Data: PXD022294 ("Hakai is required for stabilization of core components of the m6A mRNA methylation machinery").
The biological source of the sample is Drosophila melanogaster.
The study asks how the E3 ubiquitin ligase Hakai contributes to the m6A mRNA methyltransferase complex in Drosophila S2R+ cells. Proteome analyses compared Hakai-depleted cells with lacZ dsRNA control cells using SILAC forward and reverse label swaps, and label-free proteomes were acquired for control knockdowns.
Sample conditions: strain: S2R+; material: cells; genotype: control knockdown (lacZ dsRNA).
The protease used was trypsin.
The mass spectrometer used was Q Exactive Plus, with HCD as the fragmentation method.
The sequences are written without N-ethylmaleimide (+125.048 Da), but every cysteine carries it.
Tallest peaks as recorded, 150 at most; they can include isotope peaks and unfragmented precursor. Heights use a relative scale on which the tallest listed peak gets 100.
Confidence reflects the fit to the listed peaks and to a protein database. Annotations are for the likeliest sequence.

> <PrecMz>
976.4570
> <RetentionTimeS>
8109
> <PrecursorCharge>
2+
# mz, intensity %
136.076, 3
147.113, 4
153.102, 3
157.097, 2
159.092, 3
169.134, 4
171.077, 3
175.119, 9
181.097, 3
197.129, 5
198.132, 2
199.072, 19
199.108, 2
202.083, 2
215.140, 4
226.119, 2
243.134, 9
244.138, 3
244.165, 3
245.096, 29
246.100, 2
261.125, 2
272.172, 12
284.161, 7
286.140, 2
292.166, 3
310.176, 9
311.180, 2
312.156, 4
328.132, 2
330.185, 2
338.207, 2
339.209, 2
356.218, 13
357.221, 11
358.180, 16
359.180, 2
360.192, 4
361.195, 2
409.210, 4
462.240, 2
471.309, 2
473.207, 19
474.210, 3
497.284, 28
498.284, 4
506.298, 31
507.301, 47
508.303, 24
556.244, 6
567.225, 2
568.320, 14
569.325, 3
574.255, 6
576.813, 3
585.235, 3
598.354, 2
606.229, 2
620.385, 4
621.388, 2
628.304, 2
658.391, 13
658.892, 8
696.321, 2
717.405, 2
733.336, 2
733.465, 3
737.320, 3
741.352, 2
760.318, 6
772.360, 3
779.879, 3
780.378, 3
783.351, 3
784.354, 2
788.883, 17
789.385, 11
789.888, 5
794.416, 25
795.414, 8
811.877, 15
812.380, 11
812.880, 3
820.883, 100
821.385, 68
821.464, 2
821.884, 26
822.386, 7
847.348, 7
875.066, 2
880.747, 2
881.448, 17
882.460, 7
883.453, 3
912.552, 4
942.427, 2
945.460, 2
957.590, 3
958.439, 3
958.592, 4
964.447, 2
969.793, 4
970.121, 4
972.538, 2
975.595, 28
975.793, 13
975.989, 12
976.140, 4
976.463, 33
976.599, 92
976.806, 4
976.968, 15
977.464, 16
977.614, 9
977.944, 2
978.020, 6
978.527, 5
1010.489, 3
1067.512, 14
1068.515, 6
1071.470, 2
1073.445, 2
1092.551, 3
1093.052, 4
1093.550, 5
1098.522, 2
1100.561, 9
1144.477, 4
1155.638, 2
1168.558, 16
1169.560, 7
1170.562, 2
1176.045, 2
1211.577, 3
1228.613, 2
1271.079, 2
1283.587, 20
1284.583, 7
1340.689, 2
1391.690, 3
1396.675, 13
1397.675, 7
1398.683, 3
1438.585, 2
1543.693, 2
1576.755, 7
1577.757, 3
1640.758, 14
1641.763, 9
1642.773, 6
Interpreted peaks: [(171.077, "a2"), (175.119, "y1"), (199.072, "b2"), (226.119, "int. PQ"), (245.096, "int. PM(+15.99)"), (246.100, "int. PM(+15.99) isotope"), (261.125, "int. M(+15.99)L"), (272.172, "y2"), (284.161, "a3"), (312.156, "b3"), (358.180, "int. IPM(+15.99)"), (359.180, "int. IPM(+15.99) isotope"), (409.210, "b4"), (473.207, "int. PM(+15.99)LD"), (474.210, "int. PM(+15.99)LD isotope"), (497.284, "y4"), (498.284, "y4 isotope"), (556.244, "b5"), (568.320, "y5"), (569.325, "y5 isotope"), (574.255, "int. PM(+15.99)LDT"), (772.360, "y14^2"), (788.883, "y15-CH4SO^2"), (789.385, "y15-CH4SO^2 isotope"), (789.888, "y15-CH4SO^2 2nd isotope"), (794.416, "y7"), (795.414, "y7 isotope"), (811.877, "y15-H2O^2"), (812.380, "y15-H2O^2 isotope"), (812.880, "y15-H2O^2 2nd isotope"), (820.883, "y15^2"), (821.385, "y15^2 isotope"), (821.884, "y15^2 2nd isotope"), (822.386, "y15^2 3rd isotope"), (881.448, "y8"), (942.427, "b9"), (976.463, "precursor^2"), (976.968, "precursor^2 isotope"), (977.464, "precursor^2 2nd isotope"), (1010.489, "y9"), (1067.512, "y10"), (1068.515, "y10 isotope"), (1071.470, "b10"), (1168.558, "y11"), (1169.560, "y11 isotope"), (1170.562, "y11 2nd isotope"), (1283.587, "y12"), (1284.583, "y12 isotope"), (1396.675, "y13"), (1397.675, "y13 isotope"), (1398.683, "y13 2nd isotope"), (1543.693, "y14"), (1576.755, "y15-CH4SO"), (1577.757, "y15-CH4SO isotope"), (1640.758, "y15"), (1641.763, "y15 isotope"), (1642.773, "y15 2nd isotope")]
Candidate: (+26.02)-DGIPM(+15.99)LDTGESPEAPQPR - 85%; alternatively other - 15%
Modifications: an acetaldehyde adduct on the N-terminus and oxidation on M5; Monoisotopic mass: 1950.8993 Da; Precursor mass error: +0.1 ppm; Matched intensity: 56%; Bond coverage: 14 of 17; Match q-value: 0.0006